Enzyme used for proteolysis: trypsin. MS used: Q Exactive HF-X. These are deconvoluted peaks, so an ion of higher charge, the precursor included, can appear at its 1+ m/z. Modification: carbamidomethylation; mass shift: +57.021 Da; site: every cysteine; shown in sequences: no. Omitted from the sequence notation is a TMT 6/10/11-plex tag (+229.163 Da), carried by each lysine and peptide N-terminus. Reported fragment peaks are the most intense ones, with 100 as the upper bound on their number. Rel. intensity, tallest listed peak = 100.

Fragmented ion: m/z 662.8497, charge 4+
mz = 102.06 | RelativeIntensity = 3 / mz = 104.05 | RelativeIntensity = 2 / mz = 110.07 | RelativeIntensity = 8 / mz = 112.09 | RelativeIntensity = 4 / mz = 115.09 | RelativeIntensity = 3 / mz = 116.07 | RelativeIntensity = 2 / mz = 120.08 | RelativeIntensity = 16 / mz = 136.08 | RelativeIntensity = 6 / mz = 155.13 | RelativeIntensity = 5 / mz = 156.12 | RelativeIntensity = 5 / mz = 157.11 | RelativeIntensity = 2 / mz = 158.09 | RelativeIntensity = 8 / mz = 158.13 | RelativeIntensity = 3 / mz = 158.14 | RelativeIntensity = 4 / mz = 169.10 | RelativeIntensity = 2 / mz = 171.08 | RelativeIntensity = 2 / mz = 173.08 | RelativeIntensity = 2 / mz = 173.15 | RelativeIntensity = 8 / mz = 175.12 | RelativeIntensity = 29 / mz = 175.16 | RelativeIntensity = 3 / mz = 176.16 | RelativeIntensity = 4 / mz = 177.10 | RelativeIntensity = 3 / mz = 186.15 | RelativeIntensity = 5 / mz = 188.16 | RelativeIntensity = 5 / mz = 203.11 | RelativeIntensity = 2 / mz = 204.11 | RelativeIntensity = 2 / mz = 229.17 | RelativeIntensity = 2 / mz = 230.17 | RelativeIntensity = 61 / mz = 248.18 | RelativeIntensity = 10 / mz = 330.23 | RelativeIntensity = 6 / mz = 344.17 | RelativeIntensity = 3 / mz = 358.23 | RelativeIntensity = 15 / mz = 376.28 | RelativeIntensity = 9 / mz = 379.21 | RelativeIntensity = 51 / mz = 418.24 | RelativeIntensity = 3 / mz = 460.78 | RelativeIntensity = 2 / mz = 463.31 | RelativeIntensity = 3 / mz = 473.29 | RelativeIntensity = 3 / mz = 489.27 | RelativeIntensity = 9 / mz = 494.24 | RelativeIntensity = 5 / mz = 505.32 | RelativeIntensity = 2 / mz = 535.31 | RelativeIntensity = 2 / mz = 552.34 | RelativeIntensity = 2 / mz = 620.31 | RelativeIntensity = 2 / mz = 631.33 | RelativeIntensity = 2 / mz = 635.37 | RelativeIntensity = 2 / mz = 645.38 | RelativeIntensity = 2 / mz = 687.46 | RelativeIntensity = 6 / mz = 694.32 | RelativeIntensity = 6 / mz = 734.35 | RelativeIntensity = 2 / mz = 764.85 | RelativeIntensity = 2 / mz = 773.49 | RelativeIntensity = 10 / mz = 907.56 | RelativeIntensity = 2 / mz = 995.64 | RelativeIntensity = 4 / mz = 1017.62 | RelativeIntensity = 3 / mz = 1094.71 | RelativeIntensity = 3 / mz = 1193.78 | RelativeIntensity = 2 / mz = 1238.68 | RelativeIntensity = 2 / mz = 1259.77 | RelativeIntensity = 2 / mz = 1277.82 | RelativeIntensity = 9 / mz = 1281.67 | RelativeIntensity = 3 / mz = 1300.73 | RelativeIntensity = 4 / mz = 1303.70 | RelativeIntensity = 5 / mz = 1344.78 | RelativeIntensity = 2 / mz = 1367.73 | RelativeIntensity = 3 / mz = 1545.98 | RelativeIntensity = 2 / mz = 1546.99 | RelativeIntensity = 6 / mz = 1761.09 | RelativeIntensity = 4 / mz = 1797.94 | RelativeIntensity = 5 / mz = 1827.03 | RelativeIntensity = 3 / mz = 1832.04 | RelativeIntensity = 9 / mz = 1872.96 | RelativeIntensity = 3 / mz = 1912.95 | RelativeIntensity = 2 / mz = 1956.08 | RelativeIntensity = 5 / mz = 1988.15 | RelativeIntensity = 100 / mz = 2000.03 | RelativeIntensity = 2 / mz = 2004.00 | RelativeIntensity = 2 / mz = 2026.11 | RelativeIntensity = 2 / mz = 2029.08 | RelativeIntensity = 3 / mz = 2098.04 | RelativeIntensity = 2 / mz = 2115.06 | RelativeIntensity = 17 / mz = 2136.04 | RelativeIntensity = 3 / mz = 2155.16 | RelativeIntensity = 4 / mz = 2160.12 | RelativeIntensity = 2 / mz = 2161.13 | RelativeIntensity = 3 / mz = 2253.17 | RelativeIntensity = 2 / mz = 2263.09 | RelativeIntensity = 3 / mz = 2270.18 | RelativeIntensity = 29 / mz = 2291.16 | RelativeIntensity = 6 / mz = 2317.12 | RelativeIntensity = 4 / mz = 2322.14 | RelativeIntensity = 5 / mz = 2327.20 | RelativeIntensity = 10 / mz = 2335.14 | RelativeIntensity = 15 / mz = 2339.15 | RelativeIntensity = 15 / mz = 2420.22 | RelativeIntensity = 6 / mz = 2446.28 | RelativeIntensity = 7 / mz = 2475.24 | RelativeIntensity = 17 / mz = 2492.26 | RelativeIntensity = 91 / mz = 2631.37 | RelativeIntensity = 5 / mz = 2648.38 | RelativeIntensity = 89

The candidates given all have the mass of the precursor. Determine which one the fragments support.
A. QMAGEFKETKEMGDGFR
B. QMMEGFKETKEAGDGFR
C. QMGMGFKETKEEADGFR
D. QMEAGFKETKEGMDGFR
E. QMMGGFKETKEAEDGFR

E, peptide QMMGGFKETKEAEDGFR. Matched fragment ions of the b and y series: 10 for A, 12 for B, 15 for C, 10 for D and 18 for E.

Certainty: very high
Annotated peaks:
y1+: 175.12
y3+: 379.21
y4+: 494.24
y6+: 694.32
y9+: 1281.67
y14+: 2029.08
y15+: 2160.12
y16+: 2291.16
b1+: 358.23
b2+: 489.27
b3+: 620.31
b5+: 734.35
b7+: 1238.68
b8+: 1367.73
b12+: 2026.11
b13+: 2155.16
b14+: 2270.18
b15+: 2327.20
y1-H2O+: 157.11
y1-NH3+: 158.09
b14-NH3+: 2253.17
a1+: 330.23
p+: 2648.38
imm E: 102.06
imm M: 104.05
imm R-NH3: 112.09
imm F: 120.08
cleaved tag: 230.17
y15+ 13C: 2161.13